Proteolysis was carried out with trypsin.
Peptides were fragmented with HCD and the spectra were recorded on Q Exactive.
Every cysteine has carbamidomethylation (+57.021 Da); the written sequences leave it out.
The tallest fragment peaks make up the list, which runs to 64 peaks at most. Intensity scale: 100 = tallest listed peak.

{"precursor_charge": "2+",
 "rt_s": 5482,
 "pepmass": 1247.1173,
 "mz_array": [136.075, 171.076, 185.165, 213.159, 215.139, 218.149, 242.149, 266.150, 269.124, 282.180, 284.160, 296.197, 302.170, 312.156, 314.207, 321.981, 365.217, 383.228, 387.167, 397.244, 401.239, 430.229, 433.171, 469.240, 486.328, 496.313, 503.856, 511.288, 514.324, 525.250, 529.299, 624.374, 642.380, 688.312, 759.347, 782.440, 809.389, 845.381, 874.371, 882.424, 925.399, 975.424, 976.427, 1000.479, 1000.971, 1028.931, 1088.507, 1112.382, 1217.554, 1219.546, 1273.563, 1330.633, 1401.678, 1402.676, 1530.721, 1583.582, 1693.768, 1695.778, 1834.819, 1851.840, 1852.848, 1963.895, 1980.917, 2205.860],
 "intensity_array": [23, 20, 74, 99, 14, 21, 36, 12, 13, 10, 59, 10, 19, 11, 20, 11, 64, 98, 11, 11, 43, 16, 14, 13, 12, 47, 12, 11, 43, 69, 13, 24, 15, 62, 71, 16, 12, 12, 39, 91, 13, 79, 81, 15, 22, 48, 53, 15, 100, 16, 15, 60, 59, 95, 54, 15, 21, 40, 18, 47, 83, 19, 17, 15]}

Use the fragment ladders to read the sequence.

A neutral mass of 2492.220 Da follows from the precursor at m/z 1247.1173 with charge 2+.

y series, read from the C-terminus, beginning at water plus a proton (19.018):
y2 218.149: +199.131 = maybe A + K; order not shown
y3 365.217: +147.068 = F
y4 525.250: +160.033 = C(+57.02)
y5 688.312: +163.062 = Y
y6 759.347: +71.035 = A
y7 874.371: +115.024 = D
y8 975.424: +101.053 = T
y9 1088.507: +113.083 = L/I
y10 1217.554: +129.047 = E
y11 1330.633: +113.079 = L/I
y12 1401.678: +71.045 = A
y13 1530.721: +129.043 = E
y14 1693.768: +163.047 = Y
y16 1851.840: +158.072 = maybe A + S, or G + T; order not shown
Last y ion to whole peptide (MH+): 641.39 = an unread stretch

b ladder as read from the N-terminus, with a proton (1.007) as the base:
b2 213.159: +212.152 = maybe L/I + V; order not shown
b3 314.207: +101.048 = T
b4 401.239: +87.032 = S
b5 514.324: +113.085 = L/I
b6 642.380: +128.056 = Q

The steps fix {212.152}TSLQ{158.072}YEALELTDAYCF{199.131}, where a mass stands for residues that they leave open. Leu and Ile weigh the same, so both are written L.

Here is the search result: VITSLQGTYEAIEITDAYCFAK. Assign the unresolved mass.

VI weighs 212.152, for the gap of 212.152.
GT weighs 158.069, for the gap of 158.072.
AK weighs 199.132, for the gap of 199.131.
Whole peptide: calculated 2492.214 Da, measured 2492.220.

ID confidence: very strong, 99%
Fragment assignments:
  136.075 immonium Y
  185.165 a2
  213.159 b2
  215.139 IT internal
  218.149 y2
  242.149 LQ internal
  284.160 ITS-H2O internal
  296.197 b3-H2O
  302.170 ITS internal
  314.207 b3
  365.217 y3
  383.228 b4-H2O
  401.239 b4
  430.229 TSLQ internal
  486.328 a5
  496.313 b5-H2O
  514.324 b5
  525.250 y4
  624.374 b6-H2O
  642.380 b6
  688.312 y5
  759.347 y6
  782.440 b8-H2O
  874.371 y7
  975.424 y8
  976.427 y8 isotope
  1088.507 y9
  1217.554 y10
  1330.633 y11
  1401.678 y12
  1402.676 y12 isotope
  1530.721 y13
  1693.768 y14
  1834.819 y16-NH3
  1851.840 y16
  1852.848 y16 isotope